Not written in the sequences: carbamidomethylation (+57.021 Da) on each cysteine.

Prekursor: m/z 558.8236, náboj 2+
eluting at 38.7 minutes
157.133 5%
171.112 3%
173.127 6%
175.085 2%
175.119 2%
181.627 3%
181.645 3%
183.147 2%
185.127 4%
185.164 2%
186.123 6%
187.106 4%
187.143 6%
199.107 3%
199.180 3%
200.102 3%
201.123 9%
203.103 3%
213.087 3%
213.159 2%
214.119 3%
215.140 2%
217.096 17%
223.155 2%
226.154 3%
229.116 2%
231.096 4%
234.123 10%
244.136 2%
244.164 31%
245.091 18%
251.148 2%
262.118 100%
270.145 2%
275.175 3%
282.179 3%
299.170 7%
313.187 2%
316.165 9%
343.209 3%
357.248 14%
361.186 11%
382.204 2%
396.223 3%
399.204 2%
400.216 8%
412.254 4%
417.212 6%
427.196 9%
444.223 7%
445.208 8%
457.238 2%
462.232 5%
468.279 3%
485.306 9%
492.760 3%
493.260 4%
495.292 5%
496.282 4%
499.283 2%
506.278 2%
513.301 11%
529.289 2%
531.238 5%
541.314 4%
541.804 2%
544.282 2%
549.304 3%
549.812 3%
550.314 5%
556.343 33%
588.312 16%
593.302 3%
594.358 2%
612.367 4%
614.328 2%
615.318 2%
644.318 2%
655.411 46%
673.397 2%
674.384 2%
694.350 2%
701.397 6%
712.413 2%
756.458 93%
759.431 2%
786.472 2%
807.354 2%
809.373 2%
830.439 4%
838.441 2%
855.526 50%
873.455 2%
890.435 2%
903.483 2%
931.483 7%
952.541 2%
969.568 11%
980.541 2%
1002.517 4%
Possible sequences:
  FNVTVAQLPK | 99%
Modifications: none
Calculated mass: 1115.6339 Da
Mass error: -1.1 ppm
Bond coverage: 8 of 9
Source protein: CDP-diacylglycerol--serine O-phosphatidyltransferase (CHO1, P08456)
Residues: 192-201
Species: Saccharomyces cerevisiae
Order not fixed by the main ion series: P9-K10
Assignments:
171.11 → int. VA
173.13 → int. VT-CO
186.12 → int. NV-CO
200.10 → int. AQ
201.12 → int. VT
214.12 → int. NV
226.15 → y2-H2O+
234.12 → a2+
244.16 → y2+
245.09 → b2-NH3+
262.12 → b2+
299.17 → int. VAQ
313.19 → int. AQL
357.25 → y3+
361.19 → b3+
400.22 → int. TVAQ
412.25 → int. VAQL
444.22 → b4-H2O+
445.21 → b4-NH3+
462.23 → b4+
468.28 → y4-NH3+
485.31 → y4+
549.81 → p-H2O++
550.31 → p-NH3++
556.34 → y5+
614.33 → b6-H2O+
655.41 → y6+
756.46 → y7+
855.53 → y8+
969.57 → y9+

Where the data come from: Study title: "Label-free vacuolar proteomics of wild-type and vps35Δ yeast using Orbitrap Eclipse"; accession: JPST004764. The sample derives from Saccharomyces cerevisiae. Sample conditions: strain: BY4741; material: isolated vacuoles; genotype: vps35 deletion; time: stationary phase. Digest: trypsin. Run on Orbitrap Eclipse, fragmented with HCD.